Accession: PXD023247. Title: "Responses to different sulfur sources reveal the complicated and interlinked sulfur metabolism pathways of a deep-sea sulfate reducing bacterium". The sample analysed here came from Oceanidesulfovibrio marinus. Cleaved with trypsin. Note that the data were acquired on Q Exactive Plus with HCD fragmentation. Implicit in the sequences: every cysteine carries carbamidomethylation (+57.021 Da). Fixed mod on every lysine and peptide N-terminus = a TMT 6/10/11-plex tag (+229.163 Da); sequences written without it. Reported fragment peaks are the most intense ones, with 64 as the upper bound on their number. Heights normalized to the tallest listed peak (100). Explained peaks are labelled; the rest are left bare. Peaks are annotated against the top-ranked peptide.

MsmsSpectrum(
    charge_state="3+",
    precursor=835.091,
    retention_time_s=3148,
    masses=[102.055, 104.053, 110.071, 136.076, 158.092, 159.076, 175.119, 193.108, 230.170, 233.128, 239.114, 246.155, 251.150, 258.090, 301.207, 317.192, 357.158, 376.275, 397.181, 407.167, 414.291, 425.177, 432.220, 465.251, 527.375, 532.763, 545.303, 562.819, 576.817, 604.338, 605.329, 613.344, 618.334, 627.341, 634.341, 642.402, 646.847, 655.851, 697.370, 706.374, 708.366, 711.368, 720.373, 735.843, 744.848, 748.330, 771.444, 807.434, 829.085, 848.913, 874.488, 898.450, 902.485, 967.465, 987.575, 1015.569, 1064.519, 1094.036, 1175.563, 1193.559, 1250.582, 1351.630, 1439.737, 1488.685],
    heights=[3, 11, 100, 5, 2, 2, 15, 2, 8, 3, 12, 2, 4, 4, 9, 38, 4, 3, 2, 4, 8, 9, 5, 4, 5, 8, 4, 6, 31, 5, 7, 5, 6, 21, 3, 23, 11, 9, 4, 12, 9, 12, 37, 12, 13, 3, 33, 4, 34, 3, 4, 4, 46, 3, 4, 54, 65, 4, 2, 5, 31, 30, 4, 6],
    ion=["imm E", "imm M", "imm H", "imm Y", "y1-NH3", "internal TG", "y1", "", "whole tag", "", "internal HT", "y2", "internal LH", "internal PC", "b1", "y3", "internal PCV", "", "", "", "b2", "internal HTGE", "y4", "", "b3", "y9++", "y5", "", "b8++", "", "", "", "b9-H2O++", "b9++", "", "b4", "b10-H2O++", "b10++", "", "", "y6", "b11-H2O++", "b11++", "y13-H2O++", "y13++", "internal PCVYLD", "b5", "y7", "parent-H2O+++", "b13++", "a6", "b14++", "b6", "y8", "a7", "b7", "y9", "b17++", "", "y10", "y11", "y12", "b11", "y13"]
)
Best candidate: AILDEMLHTGEPCVYLDAAR
Confidence in the match: confident
PTMs: only the fixed ones | Theoretical neutral mass: 2502.2450 Da | Share of listed intensity explained: 92% | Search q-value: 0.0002 | From protein: L-aspartate oxidase (nadB, A0ABX6NBU5) | Protein's organism: Oceanidesulfovibrio marinus | Precursor neutral mass: 2502.251 Da | Residues the ladder does not order: none